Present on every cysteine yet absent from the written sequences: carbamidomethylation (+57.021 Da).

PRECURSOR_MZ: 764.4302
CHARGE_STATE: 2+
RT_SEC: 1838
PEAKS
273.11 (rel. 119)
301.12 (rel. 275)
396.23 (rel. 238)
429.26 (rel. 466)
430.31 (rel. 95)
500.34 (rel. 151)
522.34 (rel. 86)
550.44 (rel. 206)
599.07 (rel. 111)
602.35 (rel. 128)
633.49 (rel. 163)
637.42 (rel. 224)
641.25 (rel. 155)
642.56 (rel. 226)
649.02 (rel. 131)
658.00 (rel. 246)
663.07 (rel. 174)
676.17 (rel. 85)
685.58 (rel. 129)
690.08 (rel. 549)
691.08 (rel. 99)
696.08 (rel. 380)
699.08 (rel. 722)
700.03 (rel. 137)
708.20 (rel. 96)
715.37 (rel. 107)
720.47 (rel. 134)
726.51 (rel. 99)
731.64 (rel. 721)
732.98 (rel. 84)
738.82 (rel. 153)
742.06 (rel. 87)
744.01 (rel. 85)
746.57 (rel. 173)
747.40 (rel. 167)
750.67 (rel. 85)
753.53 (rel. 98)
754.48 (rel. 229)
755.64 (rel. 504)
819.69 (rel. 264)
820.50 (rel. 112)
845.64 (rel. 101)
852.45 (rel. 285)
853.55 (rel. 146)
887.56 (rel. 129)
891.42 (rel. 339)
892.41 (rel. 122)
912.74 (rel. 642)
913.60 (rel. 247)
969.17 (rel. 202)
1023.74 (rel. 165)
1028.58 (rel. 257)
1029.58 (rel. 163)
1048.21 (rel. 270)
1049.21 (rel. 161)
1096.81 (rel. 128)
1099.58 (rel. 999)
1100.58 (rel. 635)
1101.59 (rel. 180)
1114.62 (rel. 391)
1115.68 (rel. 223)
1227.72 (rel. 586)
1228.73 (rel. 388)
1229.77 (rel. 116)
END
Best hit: HYIGGLLHHAPSLL [99%]
PTMs: none
Chemical formula: C72H110N20O17
Monoisotopic mass: 1526.8358 Da
Error: +6.6 ppm
Bond coverage: 9 of 13
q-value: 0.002
Source protein: Glutamine synthetase (glnA1, P9WN39)
Residues: 304-317
Organism: Mycobacterium tuberculosis
Order taken from the database: G4-L6, P11-L13
Marked peaks:
  1099.58 b10+
  699.08 b13++
  1100.58 b10+ isotope
  1227.72 y12+
  755.64 precursor-H2O++
  429.26 y4+
  1114.62 y11+
  1228.73 y12+ isotope
  696.08 y13++
  891.42 b8+
  301.12 b2+
  1028.58 b9+
  396.23 b3-H2O+
  754.48 b7+
  637.42 y6+
  1115.68 y11+ isotope
  550.44 b10++
  1029.58 b9+ isotope
  641.25 b6+
  500.34 y5+
  887.56 y8+
  892.41 b8+ isotope
  273.11 a2+
  430.31 y4+ isotope

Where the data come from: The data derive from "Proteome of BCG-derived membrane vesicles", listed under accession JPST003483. In terms of species, the sample is from Mycobacterium tuberculosis variant bovis BCG. The proteomes of membrane vesicles (extracellular vesicles) from Mycobacterium bovis BCG were compared between two culture conditions: static culture in Sauton's medium, used for vaccine production, and planktonic culture in Mueller-Hinton II broth. Two samples came from each condition. Vesicle proteins (10 µg) separated by 12% SDS-PAGE, Coomassie stained, 4 gel pieces per lane excised, reduced, alkylated, trypsin in-gel digested; nanoLC-MS/MS on Orbitrap Velos Pro with Advance UHPLC. Recorded for this sample: strain: BCG; material: membrane vesicles; extract: SDS-PAGE in-gel tryptic digest. Proteolysis: trypsin. Measurements were performed with LTQ Orbitrap Velos Pro as the instrument. Fragment tolerance: 0.5 m/z.